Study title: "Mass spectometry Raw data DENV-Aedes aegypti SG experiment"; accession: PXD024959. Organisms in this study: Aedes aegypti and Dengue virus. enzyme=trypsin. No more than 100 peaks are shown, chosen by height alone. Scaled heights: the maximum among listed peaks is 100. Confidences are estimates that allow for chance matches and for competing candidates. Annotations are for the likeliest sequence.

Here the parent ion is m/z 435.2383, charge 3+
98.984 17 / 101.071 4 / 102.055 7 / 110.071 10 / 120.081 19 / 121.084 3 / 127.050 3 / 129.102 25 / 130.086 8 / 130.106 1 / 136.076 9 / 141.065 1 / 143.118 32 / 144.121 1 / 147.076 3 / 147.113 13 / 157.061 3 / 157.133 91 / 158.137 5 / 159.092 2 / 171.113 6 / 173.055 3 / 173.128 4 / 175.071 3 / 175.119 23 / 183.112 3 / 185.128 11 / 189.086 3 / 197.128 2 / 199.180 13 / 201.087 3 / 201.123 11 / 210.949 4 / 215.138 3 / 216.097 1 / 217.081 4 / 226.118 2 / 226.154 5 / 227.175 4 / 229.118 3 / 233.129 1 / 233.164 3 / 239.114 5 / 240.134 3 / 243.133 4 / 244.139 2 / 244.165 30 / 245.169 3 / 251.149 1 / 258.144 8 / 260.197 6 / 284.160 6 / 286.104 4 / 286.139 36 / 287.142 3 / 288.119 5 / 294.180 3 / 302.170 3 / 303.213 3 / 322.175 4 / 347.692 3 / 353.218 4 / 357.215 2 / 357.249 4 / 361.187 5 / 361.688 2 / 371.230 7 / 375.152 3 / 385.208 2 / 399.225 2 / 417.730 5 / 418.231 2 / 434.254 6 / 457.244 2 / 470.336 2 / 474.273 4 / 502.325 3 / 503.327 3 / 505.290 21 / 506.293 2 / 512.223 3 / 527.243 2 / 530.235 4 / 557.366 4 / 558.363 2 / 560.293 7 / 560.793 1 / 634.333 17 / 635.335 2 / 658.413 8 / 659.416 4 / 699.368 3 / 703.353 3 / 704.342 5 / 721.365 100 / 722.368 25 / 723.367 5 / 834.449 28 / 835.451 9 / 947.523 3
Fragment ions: 175.119 y1, 303.213 y2, 505.290 y4, 634.333 y5, 721.365 y6, 361.187 y6++, 834.449 y7, 417.730 y7++, 474.273 y8++, 560.293 y10++, 185.128 b2, 703.353 y6-H2O, 704.342 y6-NH3, 157.133 a2, 143.118 internal-IG-CO, 171.113 internal-IG, 173.055 internal-GD, 173.128 internal-IS-CO, 183.112 internal-IS-H2O, 189.086 internal-SE-CO, 199.180 internal-LI-CO, 201.087 internal-EA, 201.123 internal-IS, 217.081 internal-SE, 227.175 internal-LI, 229.118 internal-DL, 286.139 internal-IGD, 288.119 internal-SEA, 399.225 internal-IGDL, 102.055 immonium E, 144.121 internal-IG-CO isotope, 158.137 a2 isotope, 287.142 internal-IGD isotope, 361.688 y6++ isotope, 418.231 y7++ isotope, 506.293 y4 isotope, 560.793 y10++ isotope, 635.335 y5 isotope, 722.368 y6 isotope, 723.367 y6 2nd isotope, 835.451 y7 isotope
Candidates, best first: {"AIGDLISEAMKR": "99%"}
Mods: none; Chemical formula: C55H98N16O18S; Theoretical neutral mass: 1302.6966 Da; Intensity explained: 63%; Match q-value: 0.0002; Source protein: Heat shock protein 60 (AaeL_AAEL011584, A0A1S4FTM1)